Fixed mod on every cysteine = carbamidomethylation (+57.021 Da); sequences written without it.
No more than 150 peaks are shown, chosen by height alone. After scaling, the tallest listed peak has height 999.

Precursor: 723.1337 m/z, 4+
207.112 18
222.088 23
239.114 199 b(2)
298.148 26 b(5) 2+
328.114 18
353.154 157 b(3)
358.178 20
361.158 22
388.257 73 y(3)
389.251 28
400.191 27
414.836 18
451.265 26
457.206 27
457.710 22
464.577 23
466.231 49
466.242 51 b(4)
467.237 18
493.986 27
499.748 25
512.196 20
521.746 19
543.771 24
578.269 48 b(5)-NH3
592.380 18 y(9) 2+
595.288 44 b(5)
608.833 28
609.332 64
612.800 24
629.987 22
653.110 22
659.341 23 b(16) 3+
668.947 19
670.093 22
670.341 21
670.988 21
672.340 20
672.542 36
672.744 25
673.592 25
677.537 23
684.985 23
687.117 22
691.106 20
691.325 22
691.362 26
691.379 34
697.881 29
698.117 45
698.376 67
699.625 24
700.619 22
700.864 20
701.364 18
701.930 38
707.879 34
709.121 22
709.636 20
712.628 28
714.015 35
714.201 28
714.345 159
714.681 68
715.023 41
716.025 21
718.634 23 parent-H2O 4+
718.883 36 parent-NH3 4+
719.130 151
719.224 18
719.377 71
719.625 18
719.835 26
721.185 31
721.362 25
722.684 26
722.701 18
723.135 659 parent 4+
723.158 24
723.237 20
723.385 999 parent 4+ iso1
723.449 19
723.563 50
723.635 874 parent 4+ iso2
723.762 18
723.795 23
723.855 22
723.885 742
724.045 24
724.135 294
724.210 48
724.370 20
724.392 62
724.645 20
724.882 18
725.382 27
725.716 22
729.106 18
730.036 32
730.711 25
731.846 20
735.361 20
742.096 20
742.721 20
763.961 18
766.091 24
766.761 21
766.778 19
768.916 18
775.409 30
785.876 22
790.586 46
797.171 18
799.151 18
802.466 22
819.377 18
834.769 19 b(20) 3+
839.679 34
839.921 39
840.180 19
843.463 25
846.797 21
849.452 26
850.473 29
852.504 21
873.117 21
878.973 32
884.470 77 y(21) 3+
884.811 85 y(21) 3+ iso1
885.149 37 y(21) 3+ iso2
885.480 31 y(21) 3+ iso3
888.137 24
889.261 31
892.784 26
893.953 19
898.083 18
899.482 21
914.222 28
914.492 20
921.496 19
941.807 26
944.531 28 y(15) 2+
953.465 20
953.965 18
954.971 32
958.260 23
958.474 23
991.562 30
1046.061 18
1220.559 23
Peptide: THNLEPYFESFINNLRRRVDQLK (0.90)
Mods: none; Formula: C129H201N39O37; Monoisotopic mass: 2888.5046 Da; Precursor error: +0.4 ppm; Explained intensity: 43%; Backbone bonds with an ion: 8 of 22; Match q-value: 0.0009; Source protein: Keratin, type II cytoskeletal 1 (KRT1, P04264); Residues: 224-246

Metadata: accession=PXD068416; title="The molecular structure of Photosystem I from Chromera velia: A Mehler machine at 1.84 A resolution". Species sampled: Chromera velia. Recorded for this sample: extract: in-gel tryptic digest. Peptides were produced with trypsin as the protease. Instrument of acquisition: timsTOF SCP.